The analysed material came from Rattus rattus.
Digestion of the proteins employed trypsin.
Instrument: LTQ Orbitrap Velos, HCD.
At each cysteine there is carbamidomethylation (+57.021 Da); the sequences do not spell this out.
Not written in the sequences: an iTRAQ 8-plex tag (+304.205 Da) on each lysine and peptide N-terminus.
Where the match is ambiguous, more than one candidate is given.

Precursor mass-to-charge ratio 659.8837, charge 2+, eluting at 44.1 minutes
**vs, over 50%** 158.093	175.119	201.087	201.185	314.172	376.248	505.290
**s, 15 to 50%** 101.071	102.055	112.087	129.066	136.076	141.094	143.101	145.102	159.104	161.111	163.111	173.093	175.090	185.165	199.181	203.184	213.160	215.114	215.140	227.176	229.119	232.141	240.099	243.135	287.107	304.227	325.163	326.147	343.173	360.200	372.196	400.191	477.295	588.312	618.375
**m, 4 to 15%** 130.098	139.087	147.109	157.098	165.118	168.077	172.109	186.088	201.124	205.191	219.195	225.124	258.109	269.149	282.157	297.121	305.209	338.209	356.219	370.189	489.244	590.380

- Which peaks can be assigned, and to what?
  * 175.119 = y1 +R
* 232.141 = y2 +G
* 360.200 = y3 +Q
* 489.244 = y4 +E
* 588.312 = y5 +V
* 376.248 = b1 +A
* 505.290 = b2 +E
* 618.375 = b3 +L
* 158.093 = y1-17
* 215.114 = y2-17
* 343.173 = y3-17
* 477.295 = a2
* 590.380 = a3
* 338.209 = ELL-18 internal
* 356.219 = ELL internal
* 101.071 = imm(Q)
* 102.055 = imm(E)
* 112.087 = imm(R-17)
* 305.209 = whole tag

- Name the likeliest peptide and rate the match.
  AELLVEQGR 99%

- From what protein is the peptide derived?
  DNA repair protein RAD50 (Rad50, Q9JIL8, Rattus norvegicus), residues 344 to 352.

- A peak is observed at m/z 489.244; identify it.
  m/z 489.244 is due to y4, that is, the last 4 residues (EQGR), charge 1+.